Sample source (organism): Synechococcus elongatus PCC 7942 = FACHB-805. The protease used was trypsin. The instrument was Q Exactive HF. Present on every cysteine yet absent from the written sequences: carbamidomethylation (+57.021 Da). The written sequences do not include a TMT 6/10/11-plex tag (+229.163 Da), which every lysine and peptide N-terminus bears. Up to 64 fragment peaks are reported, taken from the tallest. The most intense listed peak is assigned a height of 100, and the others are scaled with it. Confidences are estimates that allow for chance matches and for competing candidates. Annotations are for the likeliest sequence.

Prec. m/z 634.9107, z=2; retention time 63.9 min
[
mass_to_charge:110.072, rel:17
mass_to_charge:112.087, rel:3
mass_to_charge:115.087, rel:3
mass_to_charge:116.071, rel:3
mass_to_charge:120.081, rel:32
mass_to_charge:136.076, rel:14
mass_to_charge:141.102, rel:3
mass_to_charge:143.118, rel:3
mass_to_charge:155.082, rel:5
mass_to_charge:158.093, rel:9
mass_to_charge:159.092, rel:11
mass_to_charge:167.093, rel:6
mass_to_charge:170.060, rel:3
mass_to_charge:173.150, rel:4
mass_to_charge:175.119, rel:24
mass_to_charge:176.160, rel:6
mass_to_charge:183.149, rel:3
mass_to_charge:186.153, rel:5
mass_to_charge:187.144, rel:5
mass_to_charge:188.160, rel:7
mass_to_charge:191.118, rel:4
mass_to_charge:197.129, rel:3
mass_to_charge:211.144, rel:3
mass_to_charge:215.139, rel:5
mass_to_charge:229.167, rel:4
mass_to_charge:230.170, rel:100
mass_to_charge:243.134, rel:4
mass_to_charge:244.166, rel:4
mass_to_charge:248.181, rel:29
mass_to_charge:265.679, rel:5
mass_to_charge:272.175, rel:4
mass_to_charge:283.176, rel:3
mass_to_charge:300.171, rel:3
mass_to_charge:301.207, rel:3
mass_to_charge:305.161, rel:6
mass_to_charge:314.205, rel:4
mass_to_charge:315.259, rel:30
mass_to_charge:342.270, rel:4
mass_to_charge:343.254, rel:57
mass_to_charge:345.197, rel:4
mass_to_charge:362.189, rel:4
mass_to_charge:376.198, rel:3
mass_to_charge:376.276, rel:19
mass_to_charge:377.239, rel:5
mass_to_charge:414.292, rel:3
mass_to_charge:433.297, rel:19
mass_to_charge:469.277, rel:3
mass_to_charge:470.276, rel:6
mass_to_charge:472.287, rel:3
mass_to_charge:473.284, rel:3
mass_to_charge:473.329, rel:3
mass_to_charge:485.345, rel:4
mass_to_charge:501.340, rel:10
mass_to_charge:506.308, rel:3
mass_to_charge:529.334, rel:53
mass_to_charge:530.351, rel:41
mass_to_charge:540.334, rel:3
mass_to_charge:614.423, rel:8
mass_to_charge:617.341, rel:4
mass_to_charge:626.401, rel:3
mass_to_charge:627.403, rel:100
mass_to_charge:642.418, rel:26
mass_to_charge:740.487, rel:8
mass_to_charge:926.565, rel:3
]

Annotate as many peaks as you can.
internal PG 155.08
imm. W 159.09
internal LP-CO 183.15
internal LP 211.14
tag ion 230.17
internal WL-CO 272.18
internal WL 300.17
y4++ 314.21
a1+ 315.26
b1+ 343.25
y1+ 376.28
y2+ 433.30
a2+ 501.34
b2+ 529.33
y3+ 530.35
a3+ 614.42
prec-NH3++ 626.40
y4+ 627.40
b3+ 642.42
y5+ 740.49
y6+ 926.57

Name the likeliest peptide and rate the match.
IWLPPGK 99%